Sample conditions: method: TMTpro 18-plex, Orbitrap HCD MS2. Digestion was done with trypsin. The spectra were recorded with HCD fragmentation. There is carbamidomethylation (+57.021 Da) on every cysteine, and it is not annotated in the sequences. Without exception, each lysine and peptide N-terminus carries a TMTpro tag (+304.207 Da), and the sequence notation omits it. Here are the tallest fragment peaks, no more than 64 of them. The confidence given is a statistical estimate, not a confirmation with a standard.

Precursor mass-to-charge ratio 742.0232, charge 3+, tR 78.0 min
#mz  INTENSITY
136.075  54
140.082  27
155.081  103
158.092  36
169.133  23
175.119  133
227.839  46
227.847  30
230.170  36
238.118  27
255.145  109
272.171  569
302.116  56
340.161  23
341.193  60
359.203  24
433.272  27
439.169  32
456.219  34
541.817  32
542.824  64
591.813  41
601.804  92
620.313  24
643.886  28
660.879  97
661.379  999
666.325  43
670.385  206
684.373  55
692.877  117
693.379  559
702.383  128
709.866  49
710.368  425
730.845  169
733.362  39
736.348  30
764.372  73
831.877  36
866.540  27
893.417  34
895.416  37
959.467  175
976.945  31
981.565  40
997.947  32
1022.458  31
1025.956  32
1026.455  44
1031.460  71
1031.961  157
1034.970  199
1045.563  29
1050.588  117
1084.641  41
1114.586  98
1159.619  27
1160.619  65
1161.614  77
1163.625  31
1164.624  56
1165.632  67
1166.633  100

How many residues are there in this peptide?
16 residues in total.

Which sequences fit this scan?
QESDEESRPQNANYPR [near certain]

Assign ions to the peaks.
{"y2": 272.17, "y8": 959.47, "y12++": 730.85, "y1": 175.12, "y2-NH3": 255.15, "y10++": 601.80, "b4": 764.37, "internal SRP": 341.19, "Imm-Y": 136.08, "y11++": 666.33, "b13++": 895.42, "y1-NH3": 158.09, "y14++": 831.88, "b5": 893.42, "b6": 1022.46, "b14++": 976.95, "precursor-NH3+++": 736.35, "b1": 433.27, "y5": 620.31, "internal PQN": 340.16}

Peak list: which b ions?
b1, b4, b5, b6, b13 and b14.

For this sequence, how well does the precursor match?
Calculated m/z: 742.0232; error: 0.0 ppm.

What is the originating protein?
Transcription intermediary factor 1-alpha (TRIM24, O15164), residues 742 to 757.

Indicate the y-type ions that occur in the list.
y1, y2, y5, y8, y10, y11, y12 and y14.